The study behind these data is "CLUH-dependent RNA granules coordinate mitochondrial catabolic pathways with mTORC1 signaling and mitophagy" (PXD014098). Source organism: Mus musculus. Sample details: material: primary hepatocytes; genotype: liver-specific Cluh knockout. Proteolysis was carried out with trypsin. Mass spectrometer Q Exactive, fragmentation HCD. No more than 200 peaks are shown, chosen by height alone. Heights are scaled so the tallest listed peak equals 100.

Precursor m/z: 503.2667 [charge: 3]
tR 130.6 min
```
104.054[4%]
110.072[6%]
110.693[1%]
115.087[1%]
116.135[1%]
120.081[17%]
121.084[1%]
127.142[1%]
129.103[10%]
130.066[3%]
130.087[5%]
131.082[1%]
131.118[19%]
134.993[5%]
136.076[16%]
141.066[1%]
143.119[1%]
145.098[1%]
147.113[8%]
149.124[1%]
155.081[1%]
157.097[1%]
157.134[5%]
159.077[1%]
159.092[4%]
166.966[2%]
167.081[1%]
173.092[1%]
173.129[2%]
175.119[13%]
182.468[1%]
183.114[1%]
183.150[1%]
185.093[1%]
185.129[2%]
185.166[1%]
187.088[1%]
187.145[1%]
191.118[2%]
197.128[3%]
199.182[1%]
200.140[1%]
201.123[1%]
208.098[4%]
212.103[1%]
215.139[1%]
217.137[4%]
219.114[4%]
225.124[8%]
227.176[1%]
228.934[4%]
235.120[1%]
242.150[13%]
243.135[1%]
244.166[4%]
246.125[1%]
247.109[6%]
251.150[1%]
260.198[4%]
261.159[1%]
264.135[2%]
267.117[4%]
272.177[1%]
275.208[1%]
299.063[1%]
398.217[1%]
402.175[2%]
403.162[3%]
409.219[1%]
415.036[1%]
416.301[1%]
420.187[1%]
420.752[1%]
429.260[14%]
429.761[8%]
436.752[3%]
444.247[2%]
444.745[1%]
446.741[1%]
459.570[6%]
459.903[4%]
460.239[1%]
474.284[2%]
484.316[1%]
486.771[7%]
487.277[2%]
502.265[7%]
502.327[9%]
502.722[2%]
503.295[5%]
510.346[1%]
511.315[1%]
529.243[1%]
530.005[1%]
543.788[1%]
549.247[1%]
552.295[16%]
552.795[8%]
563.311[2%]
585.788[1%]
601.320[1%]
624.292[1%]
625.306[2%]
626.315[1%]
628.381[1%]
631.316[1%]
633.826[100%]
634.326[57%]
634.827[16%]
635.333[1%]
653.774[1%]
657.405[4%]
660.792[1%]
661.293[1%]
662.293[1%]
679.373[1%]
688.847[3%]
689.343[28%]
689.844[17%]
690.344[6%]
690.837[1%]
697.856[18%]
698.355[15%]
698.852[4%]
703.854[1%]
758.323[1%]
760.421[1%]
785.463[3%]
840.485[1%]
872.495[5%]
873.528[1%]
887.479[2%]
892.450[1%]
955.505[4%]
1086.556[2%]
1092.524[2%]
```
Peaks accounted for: {"175.119": "y1 +R", "474.284": "y3 +WI", "429.260": "y6++ +NIR", "486.771": "y7++ +D", "552.295": "y8++ +M", "633.826": "y9++ +Y", "697.856": "y10++ +Q", "242.150": "b2 +LQ", "840.485": "y6-NH3", "955.505": "y7-NH3", "1086.556": "y8-NH3", "688.847": "y10-H2O++", "689.343": "y10-NH3++", "225.124": "b2-NH3", "104.054": "imm(M)", "136.076": "imm(Y)", "159.092": "imm(W)", "429.761": "y6++ isotope", "487.277": "y7++ isotope", "552.795": "y8++ isotope", "634.326": "y9++ isotope", "634.827": "y9++ 2nd isotope", "635.333": "y9++ 3rd isotope", "689.844": "y10-NH3++ isotope", "690.344": "y10-NH3++ 2nd isotope", "698.355": "y10++ isotope", "698.852": "y10++ 2nd isotope"}
Plausible peptides:
1. LQYMDNIRWIR: 0.99
Modified residues: none | Formula: C68H106N20O17S | Calculated mass: 1506.7766 Da | Error: +1.1 ppm | Explained intensity: 60% | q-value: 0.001 | Species: Mus musculus | Measured neutral mass: 1506.778 Da